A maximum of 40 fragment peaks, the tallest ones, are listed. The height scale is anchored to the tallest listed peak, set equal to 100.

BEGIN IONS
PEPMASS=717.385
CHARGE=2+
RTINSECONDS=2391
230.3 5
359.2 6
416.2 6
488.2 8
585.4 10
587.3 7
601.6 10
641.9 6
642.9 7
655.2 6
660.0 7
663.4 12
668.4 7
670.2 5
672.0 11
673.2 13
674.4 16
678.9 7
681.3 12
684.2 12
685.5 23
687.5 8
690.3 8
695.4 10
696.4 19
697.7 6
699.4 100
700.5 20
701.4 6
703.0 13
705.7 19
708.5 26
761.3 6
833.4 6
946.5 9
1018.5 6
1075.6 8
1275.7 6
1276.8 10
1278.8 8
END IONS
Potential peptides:
1. [TMT6plex]-EELC[Carbamidomethyl]K[Acetyl]SIQR (almost certain, 99%)
PTMs: a TMT 6/10/11-plex tag on the N-terminus, carbamidomethylation on C4 and acetylation on K5
Elemental formula: C57[13C]4H105N16[15N]O20S
Theoretical neutral mass: 1432.7547 Da
Share of listed intensity explained: 22%
Backbone bonds with an ion: 5 of 8
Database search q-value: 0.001
Protein: Protein Niban 2 (NIBAN2, Q96TA1)
Order taken from the database: K5-S6, I7-R9
Peak annotations: 359.2 = b1; 416.2 = y3; 488.2 = b2; 601.6 = b3; 655.2 = y5-18; 673.2 = y5; 708.5 = prec-18^2+; 761.3 = b4; 833.4 = y6; 946.5 = y7; 1018.5 = b6; 1075.6 = y8

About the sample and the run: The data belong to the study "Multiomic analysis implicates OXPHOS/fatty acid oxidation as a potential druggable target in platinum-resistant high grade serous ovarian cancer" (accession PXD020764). The sample comes from Homo sapiens. Sample details: material: cells; health: high grade serous ovarian cancer; extract: acetyl-lysine peptide enrichment (acetylome); multiplexed conditions: cell line pairs (platinum-sensitive and resistant), carboplatin 8 h, 24 h or vehicle, plus bridge channel. The protease used was trypsin. Instrument: Orbitrap Fusion; fragmentation: CID. Expect fragment mass errors of up to 0.5 m/z.